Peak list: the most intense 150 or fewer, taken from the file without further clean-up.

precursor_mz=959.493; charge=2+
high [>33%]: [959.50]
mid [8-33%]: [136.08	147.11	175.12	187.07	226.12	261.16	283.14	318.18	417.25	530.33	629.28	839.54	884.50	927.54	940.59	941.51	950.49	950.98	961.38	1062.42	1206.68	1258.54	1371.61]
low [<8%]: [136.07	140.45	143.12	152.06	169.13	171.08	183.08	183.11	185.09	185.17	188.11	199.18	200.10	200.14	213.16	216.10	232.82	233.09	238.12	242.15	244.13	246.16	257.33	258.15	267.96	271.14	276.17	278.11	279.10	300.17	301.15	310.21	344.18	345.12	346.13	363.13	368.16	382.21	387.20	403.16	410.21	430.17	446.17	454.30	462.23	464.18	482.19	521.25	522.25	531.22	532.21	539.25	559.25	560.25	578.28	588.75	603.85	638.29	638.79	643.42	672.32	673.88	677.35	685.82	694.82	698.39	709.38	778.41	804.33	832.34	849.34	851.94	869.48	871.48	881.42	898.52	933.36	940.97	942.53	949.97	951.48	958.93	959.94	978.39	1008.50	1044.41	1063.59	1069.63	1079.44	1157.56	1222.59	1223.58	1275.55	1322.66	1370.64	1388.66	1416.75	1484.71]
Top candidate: QSFGEYHETPVILVGNK
How sure: 99%
Formula: C87H132N22O27; Theoretical neutral mass: 1916.9632 Da; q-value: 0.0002; Source protein: Mitochondrial Rho GTPase 1 (miro-1, Q94263); Location: 108-124; Protein's organism: Caenorhabditis elegans; Precursor neutral mass: 1916.971 Da; Stretches of unproven order: Q1-S2, G4-Y6
Fragment annotation: [(318.18, "y3"), (417.25, "y4"), (136.08, "imm. Y"), (530.33, "y5"), (950.49, "precursor-H2O²⁺"), (1062.42, "b9-NH3"), (950.98, "precursor-NH3²⁺"), (1371.61, "b12-NH3"), (147.11, "y1"), (961.38, "b8-NH3"), (1258.54, "b11-NH3"), (261.16, "y2"), (1206.68, "y11"), (940.59, "y9"), (839.54, "y8"), (629.28, "b11-H2O²⁺"), (187.07, "internal GE"), (1069.63, "y10"), (403.16, "b4-NH3"), (531.22, "b5-H2O"), (1275.55, "b11"), (603.85, "y11²⁺"), (638.29, "b11²⁺"), (694.82, "b12²⁺"), (216.10, "b2"), (1484.71, "b13-NH3"), (1388.66, "b12"), (643.42, "y6"), (951.48, "precursor-NH3²⁺ M+1"), (1079.44, "b9"), (851.94, "y15²⁺"), (244.13, "y2-NH3"), (685.82, "b12-H2O²⁺"), (832.34, "b7-NH3"), (978.39, "b8"), (300.17, "y3-H2O"), (588.75, "b10²⁺"), (778.41, "y14²⁺"), (310.21, "internal PVI"), (213.16, "internal VI"), (532.21, "b5-NH3"), (368.16, "internal HET"), (301.15, "y3-NH3"), (185.17, "internal VI-CO"), (430.17, "internal EYH"), (849.34, "b7"), (1370.64, "b12-H2O"), (638.79, "b11²⁺ M+1"), (271.14, "internal VGN"), (188.11, "a2")]

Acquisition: The study's record names Caenorhabditis elegans and Homo sapiens. The protease here was trypsin. The mass spectrometer used was Q Exactive HF, with HCD as the fragmentation method.